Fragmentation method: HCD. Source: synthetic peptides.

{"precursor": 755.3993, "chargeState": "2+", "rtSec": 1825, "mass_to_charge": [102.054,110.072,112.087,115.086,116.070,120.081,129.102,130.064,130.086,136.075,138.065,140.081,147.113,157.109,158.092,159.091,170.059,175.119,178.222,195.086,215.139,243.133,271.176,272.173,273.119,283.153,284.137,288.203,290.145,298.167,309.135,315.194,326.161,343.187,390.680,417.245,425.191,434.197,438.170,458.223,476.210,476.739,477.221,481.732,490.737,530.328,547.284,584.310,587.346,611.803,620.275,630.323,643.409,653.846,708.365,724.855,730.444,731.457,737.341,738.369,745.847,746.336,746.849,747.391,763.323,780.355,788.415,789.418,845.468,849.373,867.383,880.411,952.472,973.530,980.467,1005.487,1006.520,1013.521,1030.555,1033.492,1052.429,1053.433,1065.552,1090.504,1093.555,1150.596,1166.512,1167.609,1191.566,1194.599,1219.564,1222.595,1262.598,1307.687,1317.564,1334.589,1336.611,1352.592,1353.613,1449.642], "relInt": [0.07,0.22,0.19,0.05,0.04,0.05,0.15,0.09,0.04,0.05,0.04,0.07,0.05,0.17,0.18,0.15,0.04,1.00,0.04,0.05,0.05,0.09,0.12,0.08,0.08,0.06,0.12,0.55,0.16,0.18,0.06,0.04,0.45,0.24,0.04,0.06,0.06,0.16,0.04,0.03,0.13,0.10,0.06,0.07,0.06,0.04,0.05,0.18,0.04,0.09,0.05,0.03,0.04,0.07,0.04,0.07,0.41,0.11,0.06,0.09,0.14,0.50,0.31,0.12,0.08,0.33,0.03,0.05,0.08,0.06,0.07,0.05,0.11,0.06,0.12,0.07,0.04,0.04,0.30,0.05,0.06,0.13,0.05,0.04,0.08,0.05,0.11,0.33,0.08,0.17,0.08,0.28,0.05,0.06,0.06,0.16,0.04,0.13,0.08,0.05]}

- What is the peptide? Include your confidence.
  1. WRHGQDSILEIR - very high, 99%

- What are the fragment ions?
  y1 175.119; y2 288.203; b2-NH3 326.161; y6 730.444; y10 1167.609; b6 780.355; y9 1030.555; b10 1222.595; b2 343.187; imm(H) 110.072; imm(R-NH3) 112.087; y10++ 584.310; y1-NH3 158.092; y1-H2O 157.109; a10 1194.599; b7++ 434.197; imm(W) 159.091; b8 980.467; y2-NH3 271.176; a8 952.472; b10++ 611.803; internal LE 243.133; b9 1093.555; b6-NH3 763.323; y7 845.468; imm(E) 102.054; b8-H2O++ 481.732; y11-NH3++ 653.846; b7 867.383; y3 417.245; b7-H2O++ 425.191; y8 973.530; b7-H2O 849.373; b8++ 490.737; a9 1065.552; b9++ 547.284; y10-NH3 1150.596; internal LE-CO 215.139; internal HG 195.086; internal HGQD 438.170; y4 530.328; b6++ 390.680; a2 315.194; y5 643.409; y9-NH3 1013.521

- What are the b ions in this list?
  b2, b6, b7, b8, b9 and b10.

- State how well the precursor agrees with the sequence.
  Compared with the calculated m/z (755.3997), the error amounts to -0.5 ppm.